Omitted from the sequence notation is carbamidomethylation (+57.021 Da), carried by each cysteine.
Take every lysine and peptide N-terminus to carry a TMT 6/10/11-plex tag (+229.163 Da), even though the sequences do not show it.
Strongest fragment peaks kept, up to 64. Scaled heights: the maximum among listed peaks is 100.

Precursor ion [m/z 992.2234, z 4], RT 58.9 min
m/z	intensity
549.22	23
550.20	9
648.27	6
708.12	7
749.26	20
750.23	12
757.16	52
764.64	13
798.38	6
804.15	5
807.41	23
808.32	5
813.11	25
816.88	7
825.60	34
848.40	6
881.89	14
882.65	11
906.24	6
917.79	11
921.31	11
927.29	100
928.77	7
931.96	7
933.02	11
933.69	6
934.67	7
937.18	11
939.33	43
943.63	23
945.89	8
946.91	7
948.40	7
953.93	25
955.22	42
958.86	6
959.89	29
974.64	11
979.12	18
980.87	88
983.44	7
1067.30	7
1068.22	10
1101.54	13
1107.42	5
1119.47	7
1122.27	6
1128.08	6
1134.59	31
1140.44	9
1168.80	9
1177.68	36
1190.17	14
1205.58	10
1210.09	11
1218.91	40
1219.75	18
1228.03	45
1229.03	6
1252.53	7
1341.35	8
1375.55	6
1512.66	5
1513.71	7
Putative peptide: KAEFPSSGSNSVLNT[Phospho]PPTTPES[Phospho]PSSVTVTEGSR
How sure: 30%
Not ruled out: KAEFPSSGSNSVLNT[Phospho]PPTTPESPSS[Phospho]VTVTEGSR (10%); KAEFPSSGSNSVLNT[Phospho]PPTTPESPS[Phospho]SVTVTEGSR (5%); KAEFPSSGSNS[Phospho]VLNTPPTTPES[Phospho]PSSVTVTEGSR (5%)
Neutral mass: 3964.864 Da
Peaks accounted for (best match):
y(5): 549.22
y(5) M+1: 550.20
y(6): 648.27
y(7): 749.26
y(7) M+1: 750.23
y(14)++: 757.16
y(15)++: 807.41
b(12)++: 825.60
y(8): 848.40
b(13)++: 881.89
b(4): 934.67
b(14)++: 939.33
y(18)-H2O++: 945.89
y(18)++: 955.22
b(15)-H3PO4++: 980.87
y(11)-H2O or b(6)-NH3: 1101.54
y(11): 1119.47
b(18)-H3PO4++: 1128.08
b(7): 1205.58
b(19)-H2O++: 1218.91
b(19)++: 1228.03
y(14): 1512.66

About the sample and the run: The sample was taken from Homo sapiens. Digestion protease: trypsin. Instrument: Orbitrap Fusion Lumos, CID. Expect fragment mass errors of up to 0.5 m/z.